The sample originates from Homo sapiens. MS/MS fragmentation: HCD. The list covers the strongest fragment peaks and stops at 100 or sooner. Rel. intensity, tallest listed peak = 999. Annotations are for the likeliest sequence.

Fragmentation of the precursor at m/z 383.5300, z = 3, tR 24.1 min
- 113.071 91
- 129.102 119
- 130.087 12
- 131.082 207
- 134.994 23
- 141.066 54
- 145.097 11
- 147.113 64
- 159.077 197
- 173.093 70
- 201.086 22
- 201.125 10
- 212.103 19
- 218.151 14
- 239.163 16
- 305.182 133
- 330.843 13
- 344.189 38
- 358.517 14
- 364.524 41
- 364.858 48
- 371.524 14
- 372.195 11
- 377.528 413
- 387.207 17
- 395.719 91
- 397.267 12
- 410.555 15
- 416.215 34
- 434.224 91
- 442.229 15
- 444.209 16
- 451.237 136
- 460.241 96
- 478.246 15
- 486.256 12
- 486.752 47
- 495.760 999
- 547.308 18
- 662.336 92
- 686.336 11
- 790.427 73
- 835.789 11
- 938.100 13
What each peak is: 147.113 is y1 +K, 218.151 is y2 +A, 305.182 is y3 +S, 434.224 is y4 +E, 547.308 is y5 +L, 662.336 is y6 +D, 790.427 is y7 +K, 395.719 is y7²⁺, 460.241 is y8²⁺ +E, 495.760 is y9²⁺ +A, 330.843 is y9³⁺, 364.524 is y10³⁺ +T, 159.077 is b2 +GT, 129.102 is y1-H2O, 130.087 is y1-NH3, 201.125 is y2-NH3, 416.215 is y4-H2O, 387.207 is y7-NH3²⁺, 451.237 is y8-H2O²⁺, 486.752 is y9-H2O²⁺, 141.066 is b2-H2O, 212.103 is b3-H2O, 131.082 is a2, 377.528 is p-H2O³⁺, 145.097 is internal TA-CO, 173.093 is internal TA, 201.086 is internal AE, 444.209 is internal AEKD, 486.256 is internal EKDL, 364.858 is y10³⁺ 13C
Peptide matches: {"GTAEKDLESAK": "high"}
Mods: none; Elemental formula: C47H81N13O20; Calculated mass: 1147.5721 Da; Precursor error: -3.4 ppm; Share of listed intensity explained: 91%; Backbone bonds with an ion: 10 of 10; Protein's organism: Homo sapiens; Observed mass: 1147.568 Da; Residues whose order the peaks leave open: none